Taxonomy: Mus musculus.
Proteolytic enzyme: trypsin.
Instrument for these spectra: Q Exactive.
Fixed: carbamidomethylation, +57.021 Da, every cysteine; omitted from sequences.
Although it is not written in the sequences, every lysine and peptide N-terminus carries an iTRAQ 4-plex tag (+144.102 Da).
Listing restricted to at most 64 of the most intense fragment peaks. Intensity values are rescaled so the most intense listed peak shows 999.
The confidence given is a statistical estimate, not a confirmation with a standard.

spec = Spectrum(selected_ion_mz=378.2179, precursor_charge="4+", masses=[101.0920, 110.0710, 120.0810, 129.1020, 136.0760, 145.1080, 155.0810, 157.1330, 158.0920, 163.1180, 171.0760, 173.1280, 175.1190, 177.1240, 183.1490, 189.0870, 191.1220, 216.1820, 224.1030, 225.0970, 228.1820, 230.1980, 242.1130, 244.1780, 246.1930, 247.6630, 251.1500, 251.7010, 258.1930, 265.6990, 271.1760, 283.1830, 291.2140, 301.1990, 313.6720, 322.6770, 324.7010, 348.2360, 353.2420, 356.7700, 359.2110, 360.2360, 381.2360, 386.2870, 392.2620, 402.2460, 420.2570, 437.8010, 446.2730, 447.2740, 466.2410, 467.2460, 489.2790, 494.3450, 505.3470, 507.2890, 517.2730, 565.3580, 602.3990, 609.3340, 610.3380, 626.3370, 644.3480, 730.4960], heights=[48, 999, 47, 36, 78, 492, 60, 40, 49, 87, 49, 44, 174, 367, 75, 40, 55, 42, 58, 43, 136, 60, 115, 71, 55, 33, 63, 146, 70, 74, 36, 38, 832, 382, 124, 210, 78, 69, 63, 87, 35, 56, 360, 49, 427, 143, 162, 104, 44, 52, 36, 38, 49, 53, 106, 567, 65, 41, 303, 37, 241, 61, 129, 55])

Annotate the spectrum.
y1 +K: 291.2140
y2 +E: 420.2570
y3 +S: 507.2890
y4 +H: 644.3480
y4^2: 322.6770
b1 +V: 244.1780
b2 +H: 381.2360
b2^2: 191.1220
b3^2 +I: 247.6630
b4 +A: 565.3580
b4^2: 283.1830
y2-18: 402.2460
y3-18: 489.2790
y4-18: 626.3370
y4-18^2: 313.6720
b5-18^2: 324.7010
a1: 216.1820
a2: 353.2420
int. TS-18: 171.0760
int. TS: 189.0870
int. HS: 225.0970
int. HI: 251.1500
imm H: 110.0710
intact tag: 145.1080

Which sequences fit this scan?
VHIATSLHSEK (fairly confident)

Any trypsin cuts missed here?
None were missed.